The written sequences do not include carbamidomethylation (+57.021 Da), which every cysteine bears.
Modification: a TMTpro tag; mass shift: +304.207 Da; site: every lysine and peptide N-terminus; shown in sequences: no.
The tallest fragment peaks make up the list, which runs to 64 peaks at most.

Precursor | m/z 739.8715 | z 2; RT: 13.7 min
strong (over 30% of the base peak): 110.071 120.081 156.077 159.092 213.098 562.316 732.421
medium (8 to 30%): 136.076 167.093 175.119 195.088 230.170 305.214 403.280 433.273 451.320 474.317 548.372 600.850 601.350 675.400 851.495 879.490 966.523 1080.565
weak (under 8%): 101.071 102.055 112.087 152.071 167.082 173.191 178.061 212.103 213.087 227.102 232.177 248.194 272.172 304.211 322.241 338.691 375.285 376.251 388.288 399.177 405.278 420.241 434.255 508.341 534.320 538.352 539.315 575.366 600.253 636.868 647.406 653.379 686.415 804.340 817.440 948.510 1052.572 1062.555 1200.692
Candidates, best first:
* QEIGFSNWGH: confident, 99%
Elemental formula: C61[13C]7H96N16[15N]2O19
Monoisotopic mass: 1477.7275 Da
Share of listed intensity explained: 68%
Cleavages seen: 9 of 9
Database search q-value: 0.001
From protein: Mid1-interacting protein 1 (Mid1ip1, Q9CQ20)
Location: 173-182
Neutral mass: 1477.728 Da
Peak assignments:
101.071 imm(Q)
102.055 imm(E)
110.071 imm(H)
120.081 imm(F)
156.077 y1
159.092 imm(W)
195.088 y2-H2O
213.098 y2
305.214 whole tag
399.177 y3
405.278 a1
433.273 b1
534.320 a2
562.316 b2
600.253 y5
647.406 a3
675.400 b3
732.421 b4
804.340 y7
851.495 a5
879.490 b5
948.510 b6-H2O
966.523 b6
1052.572 a7
1062.555 b7-H2O
1080.565 b7

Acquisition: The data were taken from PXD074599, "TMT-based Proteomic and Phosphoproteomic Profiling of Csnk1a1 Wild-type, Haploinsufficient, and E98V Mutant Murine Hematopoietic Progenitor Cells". Sample: Mus musculus. Conditions of this sample: material: hematopoietic progenitor cells; extract: total proteome; mixed genotypes: Csnk1a1 wild type, heterozygous floxed, haploinsufficient, E98V mutant; fraction: 28. The peptides result from digestion with trypsin. Spectra from Orbitrap Exploris 480, fragmentation method HCD.